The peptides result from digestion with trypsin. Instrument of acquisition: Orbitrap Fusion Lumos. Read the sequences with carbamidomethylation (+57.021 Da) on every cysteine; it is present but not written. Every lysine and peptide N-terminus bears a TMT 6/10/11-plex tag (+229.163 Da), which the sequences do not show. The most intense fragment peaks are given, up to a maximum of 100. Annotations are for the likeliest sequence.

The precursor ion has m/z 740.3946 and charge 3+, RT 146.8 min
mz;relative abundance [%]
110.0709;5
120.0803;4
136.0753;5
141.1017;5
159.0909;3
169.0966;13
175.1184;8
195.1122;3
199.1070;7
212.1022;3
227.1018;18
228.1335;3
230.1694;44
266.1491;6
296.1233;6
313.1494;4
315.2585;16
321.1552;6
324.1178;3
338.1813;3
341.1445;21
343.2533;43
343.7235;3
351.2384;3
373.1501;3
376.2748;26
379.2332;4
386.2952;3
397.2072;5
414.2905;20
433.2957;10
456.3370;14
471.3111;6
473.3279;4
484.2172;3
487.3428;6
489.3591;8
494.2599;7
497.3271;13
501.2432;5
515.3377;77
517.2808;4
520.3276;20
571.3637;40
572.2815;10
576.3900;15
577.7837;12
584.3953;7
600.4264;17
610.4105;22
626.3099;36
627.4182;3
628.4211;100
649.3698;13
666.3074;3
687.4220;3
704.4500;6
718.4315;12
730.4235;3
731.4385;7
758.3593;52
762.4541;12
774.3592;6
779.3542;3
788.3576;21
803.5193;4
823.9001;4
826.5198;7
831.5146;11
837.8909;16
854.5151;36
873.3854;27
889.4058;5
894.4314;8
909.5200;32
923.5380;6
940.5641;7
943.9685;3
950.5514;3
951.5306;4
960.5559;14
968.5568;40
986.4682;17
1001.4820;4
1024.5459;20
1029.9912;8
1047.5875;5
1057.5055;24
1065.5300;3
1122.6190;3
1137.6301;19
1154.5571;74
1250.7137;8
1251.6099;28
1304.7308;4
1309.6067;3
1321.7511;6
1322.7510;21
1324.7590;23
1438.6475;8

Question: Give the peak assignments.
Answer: 175.1184: y1 +R; 338.1813: y2 +Y; 501.2432: y3 +Y; 572.2815: y4 +A; 758.3593: y5 +W; 873.3854: y6 +D; 986.4682: y7 +I; 1057.5055: y8 +A; 1154.5571: y9 +P; 577.7837: y9++; 1251.6099: y10 +P; 626.3099: y10++; 343.2533: b1 +L; 414.2905: b2 +A; 515.3377: b3 +T; 628.4211: b4 +L; 854.5151: b6 +PE; 968.5568: b7 +N; 321.1552: y2-NH3; 484.2172: y3-NH3; 894.4314: y15-H2O++; 497.3271: b3-H2O; 610.4105: b4-H2O; 950.5514: b7-H2O; 951.5306: b7-NH3; 315.2585: a1; 386.2952: a2; 487.3428: a3; 600.4264: a4; 826.5198: a6; 940.5641: a7; 141.1017: int(PA-CO); 169.0966: int(PA); 195.1122: int(PP); 199.1070: int(PE-CO); 212.1022: int(NP); 227.1018: int(PE); 266.1491: int(PPA); 341.1445: int(PEN); 373.1501: int(DWA); 379.2332: int(PPAI); 397.2072: int(PAID); 494.2599: int(PPAID); 136.0753: immonium Y; 159.0909: immonium W; 230.1694: intact tag

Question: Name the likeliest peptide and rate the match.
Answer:
1. LATLPENPPAIDWAYYR [99%]

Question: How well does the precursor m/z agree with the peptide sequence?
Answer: From the calculated m/z, 740.3948, an error of -0.3 ppm follows.

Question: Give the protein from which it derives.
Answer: ATP synthase subunit d, mitochondrial (ATP5PD, A0ABI8AKQ6), residues 42 to 58.